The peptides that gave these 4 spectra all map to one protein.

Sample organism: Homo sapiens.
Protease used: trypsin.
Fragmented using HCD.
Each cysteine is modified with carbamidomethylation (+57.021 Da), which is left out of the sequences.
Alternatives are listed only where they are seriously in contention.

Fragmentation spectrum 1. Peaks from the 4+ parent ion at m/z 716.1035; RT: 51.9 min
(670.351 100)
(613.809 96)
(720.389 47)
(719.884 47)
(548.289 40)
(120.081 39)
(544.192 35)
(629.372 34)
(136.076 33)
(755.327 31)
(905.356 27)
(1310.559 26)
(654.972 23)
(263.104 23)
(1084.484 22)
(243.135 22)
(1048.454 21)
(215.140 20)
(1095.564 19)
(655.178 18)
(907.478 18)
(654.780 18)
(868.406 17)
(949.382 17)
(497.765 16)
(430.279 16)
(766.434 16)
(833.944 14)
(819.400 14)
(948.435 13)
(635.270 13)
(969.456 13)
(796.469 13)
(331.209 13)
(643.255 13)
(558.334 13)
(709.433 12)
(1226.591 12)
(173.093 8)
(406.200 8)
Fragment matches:
mz,ion
120.08,F immonium
136.08,Y immonium
215.14,a2
243.14,b2
263.10,internal-FD
331.21,y3
406.20,b3
430.28,y4
497.77,y9^2+
544.19,internal-PDSED
548.29,y10^2+
558.33,y5
613.81,y11^2+
629.37,y6
643.26,internal-PDSEDV
670.35,y12^2+
719.88,y13^2+
720.39,y13^2+ iso1
766.43,y7
819.40,y22^3+
833.94,y15^2+
907.48,y16^2+
949.38,b8
1048.45,b9
1095.56,y10
1310.56,b11
Hits:
#1 ELYPDSEDVFDIVLMTNNHAQVGVR: 0.99

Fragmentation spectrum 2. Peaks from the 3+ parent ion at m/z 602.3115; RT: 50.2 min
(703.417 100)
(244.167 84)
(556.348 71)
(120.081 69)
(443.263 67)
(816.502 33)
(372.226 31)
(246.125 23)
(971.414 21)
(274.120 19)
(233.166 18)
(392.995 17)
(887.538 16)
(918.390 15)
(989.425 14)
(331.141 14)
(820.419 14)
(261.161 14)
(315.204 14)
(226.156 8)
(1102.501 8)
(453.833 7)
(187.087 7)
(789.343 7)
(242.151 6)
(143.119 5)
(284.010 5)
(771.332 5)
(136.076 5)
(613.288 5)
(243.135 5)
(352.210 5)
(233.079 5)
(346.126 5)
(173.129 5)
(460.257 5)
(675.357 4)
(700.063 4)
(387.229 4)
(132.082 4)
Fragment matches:
mz,ion
120.08,F immonium
226.16,y2-H2O
233.17,internal-LF-CO
242.15,internal-LAG
243.14,internal-LE
244.17,y2
246.13,a2
261.16,internal-LF
274.12,b2
315.20,y3
331.14,b3
346.13,internal-ETD
352.21,y7^2+
372.23,y4
443.26,y5
556.35,y6
703.42,y7
771.33,b7-H2O
789.34,b7
816.50,y8
887.54,y9
918.39,b8
971.41,b9-H2O
989.43,b9
1102.50,b10
Hits:
#1 SWGLETDEALFLAGAPK: 0.99

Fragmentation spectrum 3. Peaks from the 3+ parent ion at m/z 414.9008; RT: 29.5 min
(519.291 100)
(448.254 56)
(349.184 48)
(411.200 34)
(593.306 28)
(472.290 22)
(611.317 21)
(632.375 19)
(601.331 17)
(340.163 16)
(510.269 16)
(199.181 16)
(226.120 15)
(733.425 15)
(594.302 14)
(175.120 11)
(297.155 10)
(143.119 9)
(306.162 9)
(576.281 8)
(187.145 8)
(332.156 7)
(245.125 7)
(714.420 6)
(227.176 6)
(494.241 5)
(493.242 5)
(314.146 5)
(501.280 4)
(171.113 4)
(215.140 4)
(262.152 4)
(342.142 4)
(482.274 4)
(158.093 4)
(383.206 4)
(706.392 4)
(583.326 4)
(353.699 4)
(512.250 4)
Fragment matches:
mz,ion
143.12,internal-AV-CO
158.09,y1-NH3
171.11,internal-AV
175.12,y1
187.15,internal-TI-CO
215.14,internal-TI
226.12,b2
245.13,y2-NH3
262.15,y2
314.15,internal-QNA
332.16,y3-NH3
340.16,b3
349.18,y3
383.21,a4
411.20,b4
448.25,y4
482.27,a5
493.24,b5-NH3
501.28,y5-H2O
510.27,b5
519.29,y5
583.33,a6
593.31,b6-H2O
611.32,b6
632.38,y6
706.39,b7-H2O
733.43,y7
Hits:
#1 PQNAVTIAVSSR: 0.99

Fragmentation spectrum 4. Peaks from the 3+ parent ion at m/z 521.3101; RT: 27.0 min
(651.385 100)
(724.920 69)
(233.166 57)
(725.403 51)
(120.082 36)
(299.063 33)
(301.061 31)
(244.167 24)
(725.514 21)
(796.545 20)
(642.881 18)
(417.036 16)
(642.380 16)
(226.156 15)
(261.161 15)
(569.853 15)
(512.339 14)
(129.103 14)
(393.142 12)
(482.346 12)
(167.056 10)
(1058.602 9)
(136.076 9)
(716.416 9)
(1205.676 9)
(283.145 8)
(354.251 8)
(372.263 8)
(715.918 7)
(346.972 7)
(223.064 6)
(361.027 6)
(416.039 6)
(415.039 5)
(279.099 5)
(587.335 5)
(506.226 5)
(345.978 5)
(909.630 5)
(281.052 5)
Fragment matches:
mz,ion
120.08,F immonium
129.10,y1-H2O
136.08,Y immonium
226.16,y2-H2O
233.17,a2
244.17,y2
261.16,b2
279.10,internal-YD
354.25,y3-H2O
372.26,y3
393.14,internal-YDN
482.35,y4-H2O
506.23,internal-YDNL
512.34,y9^2+
569.85,y10^2+
642.38,y11-H2O^2+
642.88,y11-H2O^2+ iso1
651.39,y11^2+
715.92,y12-H2O^2+
716.42,y12-H2O^2+ iso1
724.92,y12^2+
796.55,y7
909.63,y8
Hits:
#1 IFYDNLAPKKKPK: 0.99

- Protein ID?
  Cytosolic 5'-nucleotidase 1A (NT5C1A, Q9BXI3).

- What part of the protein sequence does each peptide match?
  IFYDNLAPKKKPK (32-44), PQNAVTIAVSSR (48-59), ELYPDSEDVFDIVLMTNNHAQVGVR (112-136), SWGLETDEALFLAGAPK (298-314).

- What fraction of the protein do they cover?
  18%, that is 67 of 368 residues.